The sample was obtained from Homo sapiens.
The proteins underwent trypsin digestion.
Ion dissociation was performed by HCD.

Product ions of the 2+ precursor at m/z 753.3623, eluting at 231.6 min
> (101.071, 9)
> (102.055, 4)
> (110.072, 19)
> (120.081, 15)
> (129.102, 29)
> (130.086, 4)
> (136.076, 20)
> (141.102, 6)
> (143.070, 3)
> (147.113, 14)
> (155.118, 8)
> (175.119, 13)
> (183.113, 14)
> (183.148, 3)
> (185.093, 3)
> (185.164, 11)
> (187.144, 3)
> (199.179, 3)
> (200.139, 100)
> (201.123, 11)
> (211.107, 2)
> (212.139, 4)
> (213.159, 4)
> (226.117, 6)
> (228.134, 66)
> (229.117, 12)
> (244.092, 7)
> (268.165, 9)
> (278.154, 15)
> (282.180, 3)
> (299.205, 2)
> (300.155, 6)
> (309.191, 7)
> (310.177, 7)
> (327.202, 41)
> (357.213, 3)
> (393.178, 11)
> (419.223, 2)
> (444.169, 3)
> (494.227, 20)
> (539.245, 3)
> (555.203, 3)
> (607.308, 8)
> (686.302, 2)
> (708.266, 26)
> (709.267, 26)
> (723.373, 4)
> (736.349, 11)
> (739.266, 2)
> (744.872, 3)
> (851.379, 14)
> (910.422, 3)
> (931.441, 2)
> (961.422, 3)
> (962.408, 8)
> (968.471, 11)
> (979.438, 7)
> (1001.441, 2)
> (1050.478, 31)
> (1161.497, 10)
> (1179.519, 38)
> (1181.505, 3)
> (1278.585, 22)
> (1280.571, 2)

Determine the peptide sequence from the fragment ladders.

A neutral mass of 1504.710 Da follows from the precursor at m/z 753.3623 with charge 2+.

For the y series, read from the C-terminus and start from water plus a proton (19.018):
y1 147.113: +128.095 = K
y2 278.154: +131.041 = M
y3 393.178: +115.024 = D
y4 494.227: +101.049 = T
y5 607.308: +113.081 = L/I
y6 736.349: +129.041 = E
y7 851.379: +115.030 = D
y8 979.438: +128.059 = Q
y9 1050.478: +71.040 = A
y10 1179.519: +129.041 = E
y11 1278.585: +99.066 = V
MH+ exceeds the last y ion by 227.13, corresponding to a mass that would fit A + R, or L/I + N, or Q + V

b-ion ladder, read starting at the N-terminus, from a single proton (1.007):
b2 228.134: +227.127 = a mass that would fit A + R, or L/I + N, or Q + V
b3 327.202: +99.068 = V

What the steps support is [227.127 Da]VEAQDELTDMK; they leave the rest open. Any L could be I.

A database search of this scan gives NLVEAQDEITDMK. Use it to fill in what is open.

227.127: NL, 227.127 by calculation
Peptide mass: 1504.708 Da (calculated).

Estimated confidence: 0.99
Ion assignments:
a2	200.139
b2	228.134
b3	327.202
y10	1179.519
y9	1050.478
y1-H2O	129.102
y11	1278.585
y4	494.227
y2	278.154
y1	147.113
y7	851.379
int VE	229.117
y3	393.178
int VE-CO	201.123
y6	736.349
int LV-CO	185.164
y10-H2O	1161.497
imm Q	101.071
y5	607.308
y8-NH3	962.408
b3-H2O	309.191
int QD	244.092
b3-NH3	310.177
y8	979.438
int VEA	300.155
y1-NH3	130.086
imm E	102.055
int LV	213.159
int EAQD	444.169
y8-H2O	961.422
a3	299.205
b2-NH3	211.107